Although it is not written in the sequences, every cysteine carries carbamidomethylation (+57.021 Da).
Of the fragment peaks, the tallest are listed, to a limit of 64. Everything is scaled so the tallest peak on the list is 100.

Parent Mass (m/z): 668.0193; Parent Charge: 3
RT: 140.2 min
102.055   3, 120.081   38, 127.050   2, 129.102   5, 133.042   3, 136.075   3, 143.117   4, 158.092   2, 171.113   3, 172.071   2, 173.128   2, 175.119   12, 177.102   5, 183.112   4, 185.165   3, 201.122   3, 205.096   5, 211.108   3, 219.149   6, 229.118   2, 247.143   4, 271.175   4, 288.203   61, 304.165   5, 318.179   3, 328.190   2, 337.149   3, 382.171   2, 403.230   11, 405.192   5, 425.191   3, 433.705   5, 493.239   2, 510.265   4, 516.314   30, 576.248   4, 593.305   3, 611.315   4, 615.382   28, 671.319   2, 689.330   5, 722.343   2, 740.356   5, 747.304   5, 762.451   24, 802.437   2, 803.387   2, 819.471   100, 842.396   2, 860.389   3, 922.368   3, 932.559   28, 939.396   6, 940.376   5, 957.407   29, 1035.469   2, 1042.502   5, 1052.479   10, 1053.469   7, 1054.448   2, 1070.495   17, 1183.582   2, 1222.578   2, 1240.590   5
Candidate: (-17.03)-QVGNKTECGLLGFVLDLR - 99%
Modifications: cyclisation to pyroglutamate on the N-terminus
Molecular formula: C88H144N24O27S
Precursor error: +0.4 ppm
Share of listed intensity explained: 89%
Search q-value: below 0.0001
Protein match: Plasma membrane calcium-transporting ATPase 2 (Atp2b2, Q9R0K7)
Position in protein: 519-536
Observed mass: 2001.036 Da
Order taken from the database: Q1-V2, G3-N4, C8-G9
Identified fragments: y7 = 819.471, y2 = 288.203, F immonium = 120.081, y4 = 516.314, b9 = 957.407, y8 = 932.559, y5 = 615.382, y6 = 762.451, b10 = 1070.495, y1 = 175.119, y3 = 403.230, b10-H2O = 1052.479, b10-NH3 = 1053.469, internal FV-CO = 219.149, b9-H2O = 939.396, internal GF-CO = 177.102, b9-NH3 = 940.376, internal GF = 205.096, a10 = 1042.502, b7 = 740.356, b12 = 1240.590, internal GFV = 304.165, b5 = 510.265, a2 = 183.112, internal GL-CO = 143.117, y2-NH3 = 271.175, b6 = 611.315, internal FV = 247.143, internal LGF = 318.179, b2 = 211.108, internal LD-CO = 201.122, E immonium = 102.055, C(cam) immonium = 133.042, internal GL = 171.113, b6-H2O = 593.305, b11 = 1183.582, b7-H2O = 722.343, b12-H2O = 1222.578, b5-NH3 = 493.239, internal GN = 172.071, b4 = 382.171, internal LD = 229.118, y1-NH3 = 158.092

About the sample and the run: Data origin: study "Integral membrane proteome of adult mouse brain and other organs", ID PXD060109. Material from Mus musculus was analysed. Sample conditions: genotype: wild type; material: forebrain; extract: integral membrane fraction (carbonate-extracted); time: adult. Protein digestion was performed with trypsin.